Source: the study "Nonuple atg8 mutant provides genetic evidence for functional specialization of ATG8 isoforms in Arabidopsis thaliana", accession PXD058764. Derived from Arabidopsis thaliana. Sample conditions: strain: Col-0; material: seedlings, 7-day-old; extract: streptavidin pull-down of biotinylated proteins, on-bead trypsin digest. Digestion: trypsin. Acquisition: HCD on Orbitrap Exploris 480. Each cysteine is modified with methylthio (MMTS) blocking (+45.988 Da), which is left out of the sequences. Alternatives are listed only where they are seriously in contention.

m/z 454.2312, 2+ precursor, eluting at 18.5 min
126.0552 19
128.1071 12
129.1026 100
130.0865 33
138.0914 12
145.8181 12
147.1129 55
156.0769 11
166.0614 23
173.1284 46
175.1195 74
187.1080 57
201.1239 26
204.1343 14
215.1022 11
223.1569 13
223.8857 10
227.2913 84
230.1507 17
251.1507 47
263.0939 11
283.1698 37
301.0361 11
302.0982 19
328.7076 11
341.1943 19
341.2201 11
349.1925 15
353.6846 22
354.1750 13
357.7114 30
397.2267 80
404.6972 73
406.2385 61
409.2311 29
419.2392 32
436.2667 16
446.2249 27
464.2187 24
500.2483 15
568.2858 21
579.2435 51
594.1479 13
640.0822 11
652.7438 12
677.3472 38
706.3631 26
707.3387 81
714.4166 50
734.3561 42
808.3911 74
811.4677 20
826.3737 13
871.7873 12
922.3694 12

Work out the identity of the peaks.
| m/z | ion |
|---|---|
| 129.10 | y1-H2O |
| 130.09 | y1-NH3 |
| 147.11 | y1 |
| 173.13 | a2 |
| 201.12 | b2 |
| 302.10 | internal-DDA |
| 349.19 | y3 |
| 354.18 | y6^2+ |
| 404.70 | y7^2+ |
| 464.22 | y4 |
| 579.24 | y5 |
| 707.34 | y6 |
| 808.39 | y7 |

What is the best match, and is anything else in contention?
- VTKDDAMK, probability 0.99

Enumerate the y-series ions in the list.
y1, y3, y4, y5, y6 and y7.

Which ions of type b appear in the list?
b2.

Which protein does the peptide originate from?
Large ribosomal subunit protein uL5z (RPL11A, P42795), residues 156 to 163; it is shared, with other genes numbering 4.